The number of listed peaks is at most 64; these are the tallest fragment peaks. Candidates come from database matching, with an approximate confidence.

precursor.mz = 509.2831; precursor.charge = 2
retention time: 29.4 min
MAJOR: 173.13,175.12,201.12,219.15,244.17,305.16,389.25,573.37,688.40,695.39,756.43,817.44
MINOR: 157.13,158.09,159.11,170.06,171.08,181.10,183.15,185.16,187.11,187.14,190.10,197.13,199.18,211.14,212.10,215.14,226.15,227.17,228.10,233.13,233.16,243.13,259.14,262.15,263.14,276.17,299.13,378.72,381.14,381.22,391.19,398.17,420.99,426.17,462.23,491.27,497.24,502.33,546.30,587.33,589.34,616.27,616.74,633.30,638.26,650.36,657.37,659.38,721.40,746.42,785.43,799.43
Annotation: y1 = 175.12, y2 = 276.17, y3 = 389.25, y4 = 502.33, y5 = 573.37, y6 = 688.40, y7 = 817.44, b2 = 201.12, y1-NH3 = 158.09, y2-NH3 = 259.14, y7-H2O = 799.43, a2 = 173.13, internal IT-CO = 187.14, internal IT-H2O = 197.13, internal LI-CO = 199.18, internal IT = 215.14, internal LI = 227.17, internal LE = 243.13
Call: SLEDALITR (99%)
Modified residues: none | Calculated mass: 1016.5502 Da | Share of listed intensity explained: 56% | Neutral mass: 1016.552 Da

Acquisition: Species of origin: Nicotiana benthamiana. The sample: material: leaf; treatment: biotin labelling; time: 2 h; extract: streptavidin enrichment of biotinylated proteins. Proteolysis was carried out with trypsin. The peptide ions were fragmented by HCD; the mass spectrometer was Q Exactive.